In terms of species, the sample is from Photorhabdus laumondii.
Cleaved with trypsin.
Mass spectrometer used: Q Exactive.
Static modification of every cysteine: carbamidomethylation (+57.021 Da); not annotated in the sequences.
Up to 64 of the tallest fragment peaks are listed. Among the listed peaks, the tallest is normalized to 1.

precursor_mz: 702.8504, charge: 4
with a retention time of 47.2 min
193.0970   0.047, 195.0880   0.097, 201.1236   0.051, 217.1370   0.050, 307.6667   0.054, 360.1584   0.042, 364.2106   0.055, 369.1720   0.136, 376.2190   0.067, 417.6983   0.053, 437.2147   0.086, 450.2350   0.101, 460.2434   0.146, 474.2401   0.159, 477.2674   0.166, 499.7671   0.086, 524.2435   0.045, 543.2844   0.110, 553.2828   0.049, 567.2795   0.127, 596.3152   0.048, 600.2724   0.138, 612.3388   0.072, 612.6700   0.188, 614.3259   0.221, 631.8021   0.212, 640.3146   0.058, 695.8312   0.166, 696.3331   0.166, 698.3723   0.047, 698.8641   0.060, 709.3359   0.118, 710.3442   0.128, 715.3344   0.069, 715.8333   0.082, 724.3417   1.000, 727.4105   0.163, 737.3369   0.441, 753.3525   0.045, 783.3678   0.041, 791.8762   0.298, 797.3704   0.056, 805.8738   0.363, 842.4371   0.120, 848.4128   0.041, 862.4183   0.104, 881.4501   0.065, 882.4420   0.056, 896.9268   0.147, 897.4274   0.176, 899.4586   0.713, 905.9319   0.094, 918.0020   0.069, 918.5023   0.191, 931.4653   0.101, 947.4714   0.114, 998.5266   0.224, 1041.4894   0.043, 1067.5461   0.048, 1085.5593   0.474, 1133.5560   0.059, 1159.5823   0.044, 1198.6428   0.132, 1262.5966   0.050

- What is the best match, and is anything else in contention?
  HGLEYHPLWEQGYLSVGDIHTTQK
Chance of being right: 99%

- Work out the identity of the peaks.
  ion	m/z
b(2)	195.0880
internal LS	201.1236
y(5)^2	307.6667
y(6)^2	364.2106
b(6)^2	369.1720
y(3)	376.2190
b(7)^2	417.6983
b(4)	437.2147
y(8)^2	450.2350
y(4)-NH3	460.2434
b(8)^2	474.2401
y(4)	477.2674
y(9)^2	499.7671
y(10)^2	543.2844
b(9)^2	567.2795
y(5)-H2O	596.3152
b(5)	600.2724
y(5)	614.3259
b(10)^2	631.8021
b(11)^2	695.8312
b(11)^2+i	696.3331
a(6)	709.3359
b(12)-H2O^2	715.3344
b(12)-NH3^2	715.8333
b(12)^2	724.3417
y(6)	727.4105
b(6)	737.3369
b(13)^2	805.8738
y(7)	842.4371
b(14)^2	862.4183
y(8)-H2O	881.4501
y(8)-H2O+i	882.4420
b(15)-H2O^2	896.9268
b(15)-H2O^2+i	897.4274
y(8)	899.4586
b(15)^2	905.9319
y(16)^2	931.4653
b(8)	947.4714
y(9)	998.5266
b(18)^2	1041.4894
y(10)-H2O	1067.5461
y(10)	1085.5593
b(9)	1133.5560
y(11)	1198.6428
b(10)	1262.5966